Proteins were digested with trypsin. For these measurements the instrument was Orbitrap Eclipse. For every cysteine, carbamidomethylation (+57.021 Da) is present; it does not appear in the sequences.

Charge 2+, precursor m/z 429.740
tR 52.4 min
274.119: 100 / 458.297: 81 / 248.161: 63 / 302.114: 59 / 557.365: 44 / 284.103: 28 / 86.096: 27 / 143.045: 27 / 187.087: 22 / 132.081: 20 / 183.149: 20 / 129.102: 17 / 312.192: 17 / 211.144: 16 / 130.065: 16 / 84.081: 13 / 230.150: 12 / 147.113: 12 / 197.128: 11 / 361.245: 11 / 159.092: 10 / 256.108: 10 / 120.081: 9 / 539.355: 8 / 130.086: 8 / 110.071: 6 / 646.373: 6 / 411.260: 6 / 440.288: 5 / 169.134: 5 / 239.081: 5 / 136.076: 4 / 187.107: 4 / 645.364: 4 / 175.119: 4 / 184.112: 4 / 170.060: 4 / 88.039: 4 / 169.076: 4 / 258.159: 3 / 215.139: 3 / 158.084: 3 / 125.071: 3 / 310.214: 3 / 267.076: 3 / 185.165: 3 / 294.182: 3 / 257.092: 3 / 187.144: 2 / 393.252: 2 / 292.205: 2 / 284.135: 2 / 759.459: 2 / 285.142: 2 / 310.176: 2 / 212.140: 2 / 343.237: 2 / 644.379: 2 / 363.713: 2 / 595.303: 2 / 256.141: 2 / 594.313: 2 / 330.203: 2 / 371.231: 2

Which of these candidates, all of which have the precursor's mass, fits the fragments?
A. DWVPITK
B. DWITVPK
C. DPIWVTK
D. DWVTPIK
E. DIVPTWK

DWVPITK, labeled A.

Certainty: firm, 99%
Assigned peaks: imm K-NH3 at 84.08; imm L/I at 86.10; a1 at 88.04; y1-H2O at 129.10; y1-NH3 at 130.09; y1 at 147.11; imm W at 159.09; VP-CO internal at 169.13; PI-CO internal at 183.15; IT-CO internal at 187.14; VP internal at 197.13; PI internal at 211.14; IT internal at 215.14; y2-H2O at 230.15; y2 at 248.16; a2 at 274.12; b2-H2O at 284.10; PIT-H2O internal at 294.18; b2 at 302.11; VPI internal at 310.21; PIT internal at 312.19; y3-H2O at 343.24; y3 at 361.25; y6-NH3²⁺ at 363.71; VPIT internal at 411.26; y4-H2O at 440.29; y4 at 458.30; y5-H2O at 539.36; y5 at 557.37